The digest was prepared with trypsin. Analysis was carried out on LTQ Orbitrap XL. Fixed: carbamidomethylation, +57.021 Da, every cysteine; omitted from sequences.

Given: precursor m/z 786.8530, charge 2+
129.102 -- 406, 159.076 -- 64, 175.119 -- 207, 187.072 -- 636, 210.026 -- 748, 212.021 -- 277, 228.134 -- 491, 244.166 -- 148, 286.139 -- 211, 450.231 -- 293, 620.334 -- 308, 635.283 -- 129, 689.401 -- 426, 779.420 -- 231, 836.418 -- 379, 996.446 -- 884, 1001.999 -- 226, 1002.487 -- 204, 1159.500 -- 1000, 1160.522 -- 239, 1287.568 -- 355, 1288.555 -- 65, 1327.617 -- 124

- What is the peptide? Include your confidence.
  DAVQYCSEGISTSR
Estimated confidence: confident

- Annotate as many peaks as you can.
  1159.500 = y10; 996.446 = y9; 187.072 = b2; 228.134 = internal-VQ; 836.418 = y8; 1287.568 = y11; 620.334 = y6; 450.231 = y4; 286.139 = b3; 175.119 = y1; 635.283 = y11-H2O^2; 159.076 = a2

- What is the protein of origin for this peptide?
  D-lactate dehydrogenase (cytochrome) (dld2, Q88DT2), residues 893 to 906.